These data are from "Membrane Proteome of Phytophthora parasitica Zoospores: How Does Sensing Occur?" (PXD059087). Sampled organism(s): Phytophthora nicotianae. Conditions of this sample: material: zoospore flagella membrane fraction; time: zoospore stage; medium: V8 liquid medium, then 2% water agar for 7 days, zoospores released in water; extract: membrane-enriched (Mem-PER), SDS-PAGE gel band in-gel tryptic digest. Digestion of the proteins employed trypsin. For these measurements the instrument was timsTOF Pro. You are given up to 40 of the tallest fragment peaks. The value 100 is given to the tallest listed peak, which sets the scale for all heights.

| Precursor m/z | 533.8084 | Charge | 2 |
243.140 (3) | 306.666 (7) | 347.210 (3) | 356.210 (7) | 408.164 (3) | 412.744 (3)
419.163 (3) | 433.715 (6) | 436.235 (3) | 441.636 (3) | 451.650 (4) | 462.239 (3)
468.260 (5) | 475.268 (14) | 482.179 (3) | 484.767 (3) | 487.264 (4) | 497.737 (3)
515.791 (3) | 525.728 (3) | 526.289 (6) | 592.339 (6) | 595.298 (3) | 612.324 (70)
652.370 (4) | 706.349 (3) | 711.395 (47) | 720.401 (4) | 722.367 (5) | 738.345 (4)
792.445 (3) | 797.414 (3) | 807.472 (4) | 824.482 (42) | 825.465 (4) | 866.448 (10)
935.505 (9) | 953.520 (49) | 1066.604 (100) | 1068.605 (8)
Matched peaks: y3+ +ATR (347.21) | y4+ +Q (475.27) | y5+ +H (612.32) | y5++ (306.67) | y6+ +V (711.40) | y7+ +I (824.48) | y7++ (412.74) | y8+ +E (953.52) | b2+ +IE (243.14) | b5+ +IVH (592.34) | b6+ +Q (720.40) | y5-NH3+ (595.30) | y8-H2O+ (935.51) | y8-H2O++ (468.26) | precursor+ (1066.60) | int(VHQA) (436.24)
Likeliest peptide: IEIVHQATR
Chance of being right: 0.99
Formula: C46H79N15O14 | Calculated mass: 1065.5931 Da | Error: +8.6 ppm | Matched intensity: 78% | Cleavages seen: 6 of 8 | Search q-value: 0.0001 | Measured neutral mass: 1065.602 Da | Stretches of unproven order: A7-R9